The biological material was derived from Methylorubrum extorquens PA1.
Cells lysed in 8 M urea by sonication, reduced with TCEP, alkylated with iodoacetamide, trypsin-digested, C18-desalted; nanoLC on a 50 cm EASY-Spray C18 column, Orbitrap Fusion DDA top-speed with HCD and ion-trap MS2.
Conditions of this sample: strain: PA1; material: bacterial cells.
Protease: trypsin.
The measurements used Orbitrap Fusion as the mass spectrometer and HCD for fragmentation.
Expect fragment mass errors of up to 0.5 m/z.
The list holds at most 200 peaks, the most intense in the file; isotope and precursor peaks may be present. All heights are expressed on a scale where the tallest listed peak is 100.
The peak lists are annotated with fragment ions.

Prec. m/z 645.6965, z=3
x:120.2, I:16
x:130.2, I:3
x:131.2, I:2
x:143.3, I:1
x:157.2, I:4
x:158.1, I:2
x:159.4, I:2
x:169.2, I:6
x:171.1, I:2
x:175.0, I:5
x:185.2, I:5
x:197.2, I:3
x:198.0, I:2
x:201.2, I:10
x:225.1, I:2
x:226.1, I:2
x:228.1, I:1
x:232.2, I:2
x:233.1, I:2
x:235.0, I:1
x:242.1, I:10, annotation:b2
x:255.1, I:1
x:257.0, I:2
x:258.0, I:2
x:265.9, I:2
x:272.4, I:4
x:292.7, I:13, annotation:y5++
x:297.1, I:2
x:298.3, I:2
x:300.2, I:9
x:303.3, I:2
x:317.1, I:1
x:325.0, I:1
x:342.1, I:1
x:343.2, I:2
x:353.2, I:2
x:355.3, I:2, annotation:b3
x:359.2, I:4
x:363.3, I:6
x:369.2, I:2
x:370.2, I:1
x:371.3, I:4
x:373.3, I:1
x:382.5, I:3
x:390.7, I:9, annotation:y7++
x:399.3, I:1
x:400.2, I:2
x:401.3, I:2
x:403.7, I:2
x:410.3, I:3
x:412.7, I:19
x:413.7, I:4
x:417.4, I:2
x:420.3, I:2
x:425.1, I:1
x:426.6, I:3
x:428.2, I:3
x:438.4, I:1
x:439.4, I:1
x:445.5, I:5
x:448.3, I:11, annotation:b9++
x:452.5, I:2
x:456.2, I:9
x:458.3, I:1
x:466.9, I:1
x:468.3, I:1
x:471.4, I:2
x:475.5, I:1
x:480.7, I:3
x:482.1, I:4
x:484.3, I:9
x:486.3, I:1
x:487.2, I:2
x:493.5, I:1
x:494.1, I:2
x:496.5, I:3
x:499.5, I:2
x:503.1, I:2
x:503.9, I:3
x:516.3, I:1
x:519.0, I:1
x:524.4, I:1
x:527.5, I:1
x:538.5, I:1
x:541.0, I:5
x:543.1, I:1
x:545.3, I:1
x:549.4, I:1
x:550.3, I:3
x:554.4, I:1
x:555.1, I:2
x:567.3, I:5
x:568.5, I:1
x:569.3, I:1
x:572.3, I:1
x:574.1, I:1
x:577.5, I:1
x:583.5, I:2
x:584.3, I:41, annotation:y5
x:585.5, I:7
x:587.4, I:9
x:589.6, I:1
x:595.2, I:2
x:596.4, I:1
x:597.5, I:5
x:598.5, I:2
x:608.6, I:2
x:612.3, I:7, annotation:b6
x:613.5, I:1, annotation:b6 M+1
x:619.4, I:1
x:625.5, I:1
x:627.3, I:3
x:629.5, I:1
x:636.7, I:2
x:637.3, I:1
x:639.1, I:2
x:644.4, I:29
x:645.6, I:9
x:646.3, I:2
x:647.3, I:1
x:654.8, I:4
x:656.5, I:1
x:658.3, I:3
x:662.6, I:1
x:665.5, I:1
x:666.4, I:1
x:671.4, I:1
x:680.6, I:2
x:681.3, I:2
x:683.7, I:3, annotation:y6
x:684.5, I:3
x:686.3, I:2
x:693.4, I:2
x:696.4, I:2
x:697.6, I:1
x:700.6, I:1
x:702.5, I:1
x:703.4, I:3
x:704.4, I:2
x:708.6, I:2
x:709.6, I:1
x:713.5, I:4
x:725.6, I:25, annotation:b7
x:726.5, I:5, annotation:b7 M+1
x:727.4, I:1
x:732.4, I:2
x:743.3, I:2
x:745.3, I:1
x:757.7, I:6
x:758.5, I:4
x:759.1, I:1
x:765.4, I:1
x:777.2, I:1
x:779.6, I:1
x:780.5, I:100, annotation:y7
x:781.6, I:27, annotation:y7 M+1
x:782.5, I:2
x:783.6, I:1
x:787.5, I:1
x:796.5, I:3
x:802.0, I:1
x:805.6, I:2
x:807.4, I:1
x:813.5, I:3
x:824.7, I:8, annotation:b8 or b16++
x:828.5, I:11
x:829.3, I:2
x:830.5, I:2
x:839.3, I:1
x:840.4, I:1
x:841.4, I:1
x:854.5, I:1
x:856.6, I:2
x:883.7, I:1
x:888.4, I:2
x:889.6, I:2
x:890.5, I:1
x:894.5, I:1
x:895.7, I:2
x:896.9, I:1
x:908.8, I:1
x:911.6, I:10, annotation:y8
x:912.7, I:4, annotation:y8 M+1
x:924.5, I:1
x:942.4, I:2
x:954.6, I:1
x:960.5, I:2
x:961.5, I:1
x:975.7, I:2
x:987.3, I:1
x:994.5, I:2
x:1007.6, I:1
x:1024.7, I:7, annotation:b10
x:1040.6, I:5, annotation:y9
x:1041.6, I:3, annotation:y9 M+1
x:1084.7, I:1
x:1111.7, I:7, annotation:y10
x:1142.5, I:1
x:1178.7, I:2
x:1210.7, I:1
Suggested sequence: LQLADAIVAEMPVPQAIR (prob. 99%)
PTMs: none | Formula: C86H147N23O25S | Monoisotopic mass: 1934.0659 Da | Precursor mass error: +0.9 ppm | Bond coverage: 10 of 17 | Precursor neutral mass: 1934.068 Da